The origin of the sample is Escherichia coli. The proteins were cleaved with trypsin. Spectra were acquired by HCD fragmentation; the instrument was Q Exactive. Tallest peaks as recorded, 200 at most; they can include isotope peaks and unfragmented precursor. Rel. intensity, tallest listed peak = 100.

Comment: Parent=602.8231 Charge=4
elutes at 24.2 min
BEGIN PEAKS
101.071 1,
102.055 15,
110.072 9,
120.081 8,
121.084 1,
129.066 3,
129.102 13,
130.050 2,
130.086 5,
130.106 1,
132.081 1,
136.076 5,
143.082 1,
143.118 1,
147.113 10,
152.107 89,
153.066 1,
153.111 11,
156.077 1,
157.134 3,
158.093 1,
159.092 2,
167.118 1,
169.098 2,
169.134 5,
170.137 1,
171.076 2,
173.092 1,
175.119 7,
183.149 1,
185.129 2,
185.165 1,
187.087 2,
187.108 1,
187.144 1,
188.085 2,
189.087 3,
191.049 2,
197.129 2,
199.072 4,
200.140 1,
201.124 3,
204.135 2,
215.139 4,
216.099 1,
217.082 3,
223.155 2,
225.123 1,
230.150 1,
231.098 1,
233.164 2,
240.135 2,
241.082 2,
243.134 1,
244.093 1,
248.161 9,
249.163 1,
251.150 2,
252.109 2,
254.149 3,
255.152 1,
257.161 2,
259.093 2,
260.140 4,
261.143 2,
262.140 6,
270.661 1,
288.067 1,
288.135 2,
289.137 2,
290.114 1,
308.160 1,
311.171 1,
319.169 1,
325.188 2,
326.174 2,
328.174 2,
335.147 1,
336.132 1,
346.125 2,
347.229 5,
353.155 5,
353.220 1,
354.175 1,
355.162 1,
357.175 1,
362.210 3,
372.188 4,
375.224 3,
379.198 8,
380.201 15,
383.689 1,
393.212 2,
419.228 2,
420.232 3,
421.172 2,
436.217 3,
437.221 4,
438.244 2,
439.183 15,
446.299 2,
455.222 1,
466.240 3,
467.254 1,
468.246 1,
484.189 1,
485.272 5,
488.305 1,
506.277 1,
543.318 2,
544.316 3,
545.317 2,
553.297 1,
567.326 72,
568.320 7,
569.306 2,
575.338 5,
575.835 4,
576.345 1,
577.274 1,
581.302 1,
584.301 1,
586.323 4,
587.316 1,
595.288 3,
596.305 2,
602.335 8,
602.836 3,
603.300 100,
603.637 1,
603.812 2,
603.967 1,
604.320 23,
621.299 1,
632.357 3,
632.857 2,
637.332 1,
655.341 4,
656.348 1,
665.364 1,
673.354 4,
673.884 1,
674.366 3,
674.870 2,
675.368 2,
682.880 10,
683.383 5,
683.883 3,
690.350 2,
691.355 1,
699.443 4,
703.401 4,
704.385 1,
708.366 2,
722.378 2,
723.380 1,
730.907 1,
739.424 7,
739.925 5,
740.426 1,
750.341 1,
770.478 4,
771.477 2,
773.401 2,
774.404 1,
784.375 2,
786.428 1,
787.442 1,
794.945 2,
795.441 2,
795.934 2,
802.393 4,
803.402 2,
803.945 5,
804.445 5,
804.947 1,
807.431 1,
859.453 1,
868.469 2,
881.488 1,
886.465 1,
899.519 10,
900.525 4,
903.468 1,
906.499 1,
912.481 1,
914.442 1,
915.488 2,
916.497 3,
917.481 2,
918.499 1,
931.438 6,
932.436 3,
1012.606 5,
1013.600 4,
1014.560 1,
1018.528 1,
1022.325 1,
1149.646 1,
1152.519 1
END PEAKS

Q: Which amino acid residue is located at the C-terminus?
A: Lysine, written K.

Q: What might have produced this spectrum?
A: KQDLTSEEITNHIEAGK(+68.03)VVTK 99%

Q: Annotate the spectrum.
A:
102.055	E immonium
129.102	y1-H2O
147.113	y1
899.519	y8
682.880	y12²⁺
110.072	H immonium
248.161	y2
120.081	b2-H2O²⁺
739.424	y13²⁺
931.438	b8
683.383	y12²⁺ M+1
347.229	y3
130.086	y1-NH3
1012.606	y9
739.925	y13²⁺ M+1
804.445	y14²⁺ M+1
803.945	y14²⁺
353.155	int. TNH
485.272	b4
575.338	y10²⁺
770.478	y7
699.443	y6
900.525	y8 M+1
673.354	b6
586.323	b5
655.341	b6-H2O
802.393	b7
575.835	y10²⁺ M+1
215.139	y4-NH3²⁺
372.188	b3
674.366	y12-NH3²⁺
466.240	int. ITNH
683.883	y12²⁺ M+2
632.357	y11²⁺
932.436	b8 M+1
446.299	y4
868.469	y15²⁺
794.945	y14-H2O²⁺
674.870	y12-NH3²⁺ M+1
795.441	y14-H2O²⁺ M+1
803.402	b7 M+1
346.125	int. SEE
240.135	b2-NH3
632.857	y11²⁺ M+1
325.188	int. AGK(+68.03)
675.368	y12-NH3²⁺ M+2
328.174	b6-H2O²⁺
257.161	b2
771.477	y7 M+1
656.348	b6-H2O M+1
101.071	Q immonium
355.162	b3-NH3
230.150	y2-H2O
740.426	y13²⁺ M+2
357.175	int. QDL
249.163	y2 M+1
353.220	int. GK(+68.03)V
774.404	a7
730.907	y13-NH3²⁺
903.468	y16-NH3²⁺
859.453	y15-H2O²⁺
130.106	y1-H2O M+1
804.947	y14²⁺ M+2
621.299	b11-H2O²⁺
354.175	b3-H2O
335.147	int. TNH-H2O
468.246	b4-NH3

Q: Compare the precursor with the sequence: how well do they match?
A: Calc. m/z 602.8221, error +1.6 ppm.